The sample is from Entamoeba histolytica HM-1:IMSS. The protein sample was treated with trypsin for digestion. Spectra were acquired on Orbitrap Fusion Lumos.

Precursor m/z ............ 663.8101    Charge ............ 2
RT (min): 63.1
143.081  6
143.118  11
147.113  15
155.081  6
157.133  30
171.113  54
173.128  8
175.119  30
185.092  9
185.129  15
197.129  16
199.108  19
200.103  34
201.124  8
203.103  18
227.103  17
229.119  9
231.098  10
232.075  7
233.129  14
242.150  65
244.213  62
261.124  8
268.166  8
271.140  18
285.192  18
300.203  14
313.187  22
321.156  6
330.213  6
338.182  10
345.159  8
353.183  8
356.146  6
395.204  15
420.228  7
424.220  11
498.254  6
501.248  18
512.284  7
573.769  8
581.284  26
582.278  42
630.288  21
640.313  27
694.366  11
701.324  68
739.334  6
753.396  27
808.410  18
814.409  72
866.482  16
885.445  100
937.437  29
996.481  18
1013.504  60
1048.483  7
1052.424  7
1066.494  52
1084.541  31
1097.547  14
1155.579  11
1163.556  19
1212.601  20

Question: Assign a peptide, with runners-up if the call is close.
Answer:
#1 YPEENLWGYR (prob. 99%)

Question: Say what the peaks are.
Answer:
1066.494  y8
582.278  y9(2+)
175.119  y1
581.284  y4
1163.556  y9
808.410  y6
395.204  y3
233.129  a2
694.366  y5
338.182  y2
573.769  y9-17(2+)
261.124  b2
1048.483  y8-18
321.156  y2-17
356.146  internal PEE
Further peaks fit a co-eluting peptide: LGAAQALAEYYR [z=2] - b2 171.113, b3 242.150, b4 313.187, y3 501.248, b6 512.284, y4 630.288, y5 701.324, y6 814.409, y7 885.445, y8 1013.504, y9 1084.541, y10 1155.579, y11 1212.601